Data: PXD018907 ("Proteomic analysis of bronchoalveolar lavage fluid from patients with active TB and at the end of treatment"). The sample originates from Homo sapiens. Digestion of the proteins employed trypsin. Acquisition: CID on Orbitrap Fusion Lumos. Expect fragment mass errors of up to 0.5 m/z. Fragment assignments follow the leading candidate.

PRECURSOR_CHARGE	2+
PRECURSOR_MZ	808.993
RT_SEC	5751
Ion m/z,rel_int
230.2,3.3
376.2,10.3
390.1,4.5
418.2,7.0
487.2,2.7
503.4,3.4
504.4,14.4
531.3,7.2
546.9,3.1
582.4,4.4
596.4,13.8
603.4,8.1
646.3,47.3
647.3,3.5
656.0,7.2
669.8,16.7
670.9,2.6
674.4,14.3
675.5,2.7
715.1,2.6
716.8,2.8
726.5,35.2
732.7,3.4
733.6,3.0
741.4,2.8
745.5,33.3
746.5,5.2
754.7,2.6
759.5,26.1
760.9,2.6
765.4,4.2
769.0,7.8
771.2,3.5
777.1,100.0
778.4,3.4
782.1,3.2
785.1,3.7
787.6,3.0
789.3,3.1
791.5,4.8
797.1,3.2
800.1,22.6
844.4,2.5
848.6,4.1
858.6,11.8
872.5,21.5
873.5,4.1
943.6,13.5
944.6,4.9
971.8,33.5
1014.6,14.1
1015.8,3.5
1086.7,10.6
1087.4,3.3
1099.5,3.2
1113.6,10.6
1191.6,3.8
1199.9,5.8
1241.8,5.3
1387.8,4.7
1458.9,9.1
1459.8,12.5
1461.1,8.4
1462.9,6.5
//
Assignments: 376.2 y1 +K(tmt); 504.4 y2 +Q; 603.4 y3 +V; 674.4 y4 +A; 745.5 y5 +A; 858.6 y6 +I; 971.8 y7 +L; 1086.7 y8 +D; 1199.9 y9 +I; 418.2 b2 +(tmt)-GM; 531.3 b3 +I; 646.3 b4 +D; 759.5 b5 +L; 872.5 b6 +I; 943.6 b7 +A; 1014.6 b8 +A; 1113.6 b9 +V; 1241.8 b10 +Q; 741.4 b5-18; 503.4 a3; 800.1 parent-18(2+); 647.3 b4 isotope; 675.5 y4 isotope; 746.5 y5 isotope; 873.5 b6 isotope; 944.6 b7 isotope
Putative peptide: (tmt)-GMIDLIAAVQK(tmt)
Est. probability: 0.99
PTMs: a TMT 6/10/11-plex tag on the N-terminus and a TMT 6/10/11-plex tag on K11 | Matched intensity: 52% | Backbone bonds with an ion: 9 of 10 | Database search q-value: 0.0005 | Residues the ladder does not order: G1-M2